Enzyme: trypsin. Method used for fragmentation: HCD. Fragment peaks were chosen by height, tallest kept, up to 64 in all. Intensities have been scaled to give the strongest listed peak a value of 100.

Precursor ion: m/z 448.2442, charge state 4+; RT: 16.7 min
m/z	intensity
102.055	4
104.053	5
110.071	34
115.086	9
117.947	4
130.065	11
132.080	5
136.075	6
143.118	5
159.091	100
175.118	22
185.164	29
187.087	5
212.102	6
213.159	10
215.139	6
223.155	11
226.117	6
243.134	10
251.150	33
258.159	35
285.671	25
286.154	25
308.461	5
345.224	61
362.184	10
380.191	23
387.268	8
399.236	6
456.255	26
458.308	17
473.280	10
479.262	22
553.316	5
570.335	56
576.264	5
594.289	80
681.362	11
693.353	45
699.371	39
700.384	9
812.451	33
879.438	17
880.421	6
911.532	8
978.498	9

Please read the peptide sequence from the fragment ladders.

Neutral mass 1788.948 Da (precursor m/z 448.2442, 4+).

The y series is read from the C-terminus and starts from water plus a proton (19.018):
y1 175.118: +156.100 = R
y3 345.224: +170.106 = a gap that may be A + V, or G + L/I (this step gives no order)
y4 473.280: +128.056 = Q
y5 570.335: +97.055 = P
y6 699.371: +129.036 = E
y7 812.451: +113.080 = L/I
y8 911.532: +99.081 = V
From the final y ion to the full peptide (MH+): 878.42 = an open gap

b ions in order from the N-terminus, measured from a proton (1.007):
b2 251.150: +250.143 = a gap that may be H + L/I (this step gives no order)
b3 380.191: +129.041 = E
b4 479.262: +99.071 = V
b5 594.289: +115.027 = D
b6 693.353: +99.064 = V
b7 879.438: +186.085 = W
b8 978.498: +99.060 = V

Reading, N- to C-terminus: <gap 250.143>EVDVWVLEPQ<gap 170.106>R (unresolved stretches are given as masses). Leu and Ile weigh the same, so both are written L.

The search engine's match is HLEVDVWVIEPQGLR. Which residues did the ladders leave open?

The gap of 250.143 is HL, calculated 250.143.
The gap of 170.106 is GL, calculated 170.106.
Peptide mass: 1788.952 Da (calculated).

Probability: 0.99
Peaks accounted for: 102.055 -> imm. E | 110.071 -> imm. H | 159.091 -> imm. W | 175.118 -> y1 | 185.164 -> int. VI-CO | 213.159 -> int. VI | 215.139 -> int. LE-CO | 223.155 -> a2 | 226.117 -> int. PQ | 243.134 -> int. LE | 251.150 -> b2 | 258.159 -> int. VW-CO | 285.671 -> y5++ | 286.154 -> int. VW | 345.224 -> y3 | 362.184 -> b3-H2O | 380.191 -> b3 | 399.236 -> int. WVI | 456.255 -> y4-NH3 | 473.280 -> y4 | 479.262 -> b4 | 553.316 -> y5-NH3 | 570.335 -> y5 | 594.289 -> b5 | 681.362 -> y6-H2O | 693.353 -> b6 | 699.371 -> y6 | 812.451 -> y7 | 879.438 -> b7 | 911.532 -> y8 | 978.498 -> b8